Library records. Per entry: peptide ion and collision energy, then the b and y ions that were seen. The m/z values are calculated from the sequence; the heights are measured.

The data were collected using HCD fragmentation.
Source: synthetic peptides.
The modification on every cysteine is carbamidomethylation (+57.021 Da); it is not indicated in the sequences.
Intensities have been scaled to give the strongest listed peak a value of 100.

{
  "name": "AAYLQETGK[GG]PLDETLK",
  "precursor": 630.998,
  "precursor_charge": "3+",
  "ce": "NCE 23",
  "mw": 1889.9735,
  "peaks": [[815.451,100,"y7"],[874.957,88,"y14++"],[793.425,53,"y13++"],[408.229,40,"y7++"],[736.883,37,"y12++"],[306.145,26,"b3"],[143.081,20,"b2"],[538.772,13,"b9++"],[672.854,12,"y11++"],[608.333,11,"y10++"],[910.475,11,"y15++"],[557.809,10,"y9++"],[419.229,9,"b4"],[1076.537,9,"b9"],[529.298,7,"y8++"],[605.314,7,"y5"],[676.330,6,"b6"],[718.398,6,"y6"],[547.287,5,"b5"],[1114.610,5,"y9"],[777.378,3,"b7"],[834.399,3,"b8"],[147.113,2,"y1"],[361.245,2,"y3"],[490.287,2,"y4"],[1215.658,2,"y10"],[1344.701,2,"y11"]]
}

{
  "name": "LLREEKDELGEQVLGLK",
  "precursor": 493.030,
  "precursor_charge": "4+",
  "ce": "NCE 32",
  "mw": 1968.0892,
  "peaks": [[430.302,100,"y4"],[317.218,75,"y3"],[529.371,43,"y5"],[147.113,38,"y1"],[656.841,33,"b11++"],[720.870,21,"b12++"],[563.809,17,"b9++"],[592.320,17,"b10++"],[260.197,15,"y2"],[507.267,15,"b8++"],[641.362,15,"b5"],[442.745,11,"b7++"],[215.655,8,"y4++"],[657.429,8,"y6"],[383.277,7,"b3"],[769.457,6,"b6"],[884.484,6,"b7"],[227.175,5,"b2"],[512.319,5,"b4"],[1013.526,5,"b8"],[770.404,4,"b13++"],[385.232,3,"b6++"],[438.230,3,"b11+++"],[1126.610,3,"b9"],[265.189,2,"y5++"],[619.342,2,"y16+++"],[786.472,2,"y7"],[843.493,2,"y8"],[329.218,1,"y6++"]]
}

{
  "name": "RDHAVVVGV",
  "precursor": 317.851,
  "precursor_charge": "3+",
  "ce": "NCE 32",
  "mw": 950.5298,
  "peaks": [[480.231,100,"b4"],[579.300,77,"b5"],[240.619,71,"b4++"],[409.194,58,"b3"],[118.086,35,"y1"],[205.101,35,"b3++"],[290.154,35,"b5++"],[678.368,19,"b6"],[175.108,18,"y2"],[272.135,12,"b2"],[339.688,3,"b6++"]]
}

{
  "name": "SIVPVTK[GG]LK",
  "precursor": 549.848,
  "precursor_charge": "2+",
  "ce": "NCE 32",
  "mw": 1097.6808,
  "peaks": [[799.504,100,"y6"],[201.123,61,"b2"],[400.255,45,"y6++"],[603.382,25,"y4"],[898.572,12,"y7"],[702.451,11,"y5"],[300.192,7,"b3"],[449.790,7,"y7++"],[502.335,5,"y3"],[147.113,2,"y1"],[260.197,1,"y2"]]
}

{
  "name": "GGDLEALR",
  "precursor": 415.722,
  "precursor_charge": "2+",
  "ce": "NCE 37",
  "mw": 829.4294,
  "peaks": [[488.283,100,"y4"],[359.240,66,"y3"],[175.119,43,"y1"],[230.077,34,"b3"],[601.367,32,"y5"],[115.050,24,"b2"],[716.394,12,"y6"],[288.203,11,"y2"]]
}

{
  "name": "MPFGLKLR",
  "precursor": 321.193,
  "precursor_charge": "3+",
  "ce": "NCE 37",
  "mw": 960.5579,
  "peaks": [[586.404,100,"y5"],[733.472,97,"y6"],[175.119,86,"y1"],[288.203,34,"y2"],[416.298,33,"y3"],[529.382,19,"y4"],[293.705,12,"y5++"]]
}

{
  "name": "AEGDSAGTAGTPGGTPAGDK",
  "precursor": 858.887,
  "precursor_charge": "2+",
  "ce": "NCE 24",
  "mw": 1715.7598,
  "peaks": [[799.394,100,"y9"],[957.464,50,"y11"],[487.251,38,"y5"],[1028.501,32,"y12"],[1186.570,32,"y14"],[918.380,26,"b11"],[760.311,17,"b9"],[531.205,16,"b6"],[689.274,12,"b8"],[1129.548,11,"y13"],[758.847,10,"y18++"],[373.135,9,"b4"],[900.442,9,"y10"],[1257.607,9,"y15"],[319.161,7,"y3"],[460.167,7,"b5"],[1230.523,7,"b15"],[588.226,6,"b7"],[201.087,5,"b2"],[817.332,5,"b10"],[1344.639,5,"y16"],[702.342,4,"y8"],[588.299,3,"y6"],[645.320,3,"y7"],[672.823,3,"y16++"],[147.113,2,"y1"],[262.140,2,"y2"],[823.369,2,"y19++"],[1398.613,2,"b17"],[258.108,1,"b3"],[390.198,1,"y4"]]
}

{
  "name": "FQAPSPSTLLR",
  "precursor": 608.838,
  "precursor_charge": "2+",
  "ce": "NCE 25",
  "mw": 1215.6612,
  "peaks": [[276.134,100,"b2"],[870.504,94,"y8"],[347.171,61,"b3"],[941.541,58,"y9"],[471.274,25,"y9++"],[435.756,16,"y8++"],[686.420,9,"y6"],[773.452,5,"y7"],[343.713,3,"y6++"],[175.119,2,"y1"],[535.304,2,"y10++"],[387.229,1,"y7++"],[531.256,1,"b5"]]
}

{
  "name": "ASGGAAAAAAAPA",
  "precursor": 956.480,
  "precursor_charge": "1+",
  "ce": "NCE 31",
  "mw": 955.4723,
  "peaks": [[557.268,100,"b8"],[628.305,85,"b9"],[486.231,74,"b7"],[415.194,48,"b6"],[258.145,33,"y3"],[344.156,24,"b5"],[699.342,17,"b10"],[273.119,8,"b4"]]
}

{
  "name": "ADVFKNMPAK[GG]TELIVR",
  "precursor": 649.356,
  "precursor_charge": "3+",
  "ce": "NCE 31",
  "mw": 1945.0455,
  "peaks": [[730.446,100,"y6"],[570.840,49,"y9++"],[830.964,43,"y13++"],[629.398,36,"y5"],[806.387,36,"b7"],[757.430,30,"y12++"],[1140.674,25,"y9"],[500.355,23,"y4"],[675.346,20,"b6"],[286.140,18,"b3"],[175.119,16,"y1"],[486.795,16,"y7++"],[880.498,16,"y14++"],[187.071,14,"b2"],[972.584,14,"y7"],[387.271,13,"y3"],[636.361,13,"y10++"],[974.476,13,"b9"],[1043.621,13,"y8"],[274.187,8,"y2"],[433.208,8,"b4"],[561.303,8,"b5"]]
}

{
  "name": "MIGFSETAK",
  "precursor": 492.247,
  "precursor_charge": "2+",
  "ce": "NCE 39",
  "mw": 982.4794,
  "peaks": [[739.362,100,"y7"],[319.198,62,"y3"],[535.272,37,"y5"],[218.150,33,"y2"],[147.113,32,"y1"],[245.132,17,"b2"],[448.240,15,"y4"],[852.446,14,"y8"],[682.341,12,"y6"],[302.153,7,"b3"]]
}

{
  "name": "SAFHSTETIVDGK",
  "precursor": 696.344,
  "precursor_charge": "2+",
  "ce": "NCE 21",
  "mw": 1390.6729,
  "peaks": [[543.775,100,"y10++"],[617.309,80,"y11++"],[949.484,57,"y9"],[204.134,51,"y2"],[443.204,46,"b4"],[319.161,34,"y3"],[1188.553,33,"b11"],[530.236,18,"b5"],[862.452,18,"y8"],[418.230,17,"y4"],[1073.526,17,"b10"],[1086.543,15,"y10"],[632.361,11,"y6"],[974.458,11,"b9"],[760.326,10,"b7"],[652.828,7,"y12++"],[761.404,6,"y7"],[861.374,6,"b8"],[1245.575,6,"b12"],[306.145,5,"b3"],[631.283,5,"b6"],[147.113,4,"y1"],[531.314,4,"y5"],[159.076,3,"b2"],[487.733,2,"b9++"],[594.780,2,"b11++"],[1233.611,2,"y11"],[623.291,1,"b12++"]]
}

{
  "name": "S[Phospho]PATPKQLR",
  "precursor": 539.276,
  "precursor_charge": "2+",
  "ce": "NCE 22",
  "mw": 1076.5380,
  "peaks": [[455.777,100,"y8++"],[407.251,46,"y7++"],[641.409,34,"y5"],[742.457,25,"y6"],[437.143,13,"b4"],[371.732,10,"y6++"],[336.096,5,"b3"],[265.058,3,"b2"],[175.119,2,"y1"],[321.208,2,"y5++"],[813.494,2,"y7"],[288.203,1,"y2"],[416.262,1,"y3"],[903.434,1,"b8"]]
}